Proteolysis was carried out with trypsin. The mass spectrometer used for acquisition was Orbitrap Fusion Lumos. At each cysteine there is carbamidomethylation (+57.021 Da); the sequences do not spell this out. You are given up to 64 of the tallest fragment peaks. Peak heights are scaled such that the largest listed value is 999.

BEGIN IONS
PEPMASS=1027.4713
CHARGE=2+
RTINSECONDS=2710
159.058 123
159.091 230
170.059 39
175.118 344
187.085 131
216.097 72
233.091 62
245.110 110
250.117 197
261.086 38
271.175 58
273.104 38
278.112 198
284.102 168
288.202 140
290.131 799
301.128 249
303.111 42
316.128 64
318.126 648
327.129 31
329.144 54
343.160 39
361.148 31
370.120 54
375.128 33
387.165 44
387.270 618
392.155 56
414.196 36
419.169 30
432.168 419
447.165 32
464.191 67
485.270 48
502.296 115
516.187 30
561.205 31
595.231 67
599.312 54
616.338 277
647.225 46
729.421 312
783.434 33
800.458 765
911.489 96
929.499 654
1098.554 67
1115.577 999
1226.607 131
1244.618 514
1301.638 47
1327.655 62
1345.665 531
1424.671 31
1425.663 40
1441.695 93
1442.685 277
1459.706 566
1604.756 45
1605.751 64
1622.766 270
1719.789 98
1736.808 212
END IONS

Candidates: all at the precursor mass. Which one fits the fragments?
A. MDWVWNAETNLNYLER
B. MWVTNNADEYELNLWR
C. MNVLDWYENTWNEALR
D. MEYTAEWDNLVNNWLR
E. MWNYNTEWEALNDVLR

E

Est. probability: 99%
Annotated peaks:
- 159.091: immonium W
- 175.118: y1+
- 216.097: int. NT
- 250.117: int. NY-CO
- 271.175: y2-NH3+
- 278.112: int. NY
- 288.202: y2+
- 290.131: a2+
- 301.128: int. WN
- 316.128: int. EW
- 318.126: b2+
- 329.144: int. NDV
- 343.160: int. LND
- 387.165: int. WEA
- 387.270: y3+
- 392.155: int. NYN
- 414.196: int. ALND
- 432.168: b3+
- 464.191: int. WNY
- 485.270: y4-NH3+
- 502.296: y4+
- 595.231: b4+
- 599.312: y5-NH3+
- 616.338: y5+
- 729.421: y6+
- 783.434: y7-NH3+
- 800.458: y7+
- 911.489: y8-H2O+
- 929.499: y8+
- 1098.554: y9-NH3+
- 1115.577: y9+
- 1226.607: y10-H2O+
- 1244.618: y10+
- 1327.655: y11-H2O+
- 1345.665: y11+
- 1441.695: y12-H2O+
- 1442.685: y12-NH3+
- 1459.706: y12+
- 1604.756: y13-H2O+
- 1605.751: y13-NH3+
- 1622.766: y13+
- 1719.789: y14-NH3+
- 1736.808: y14+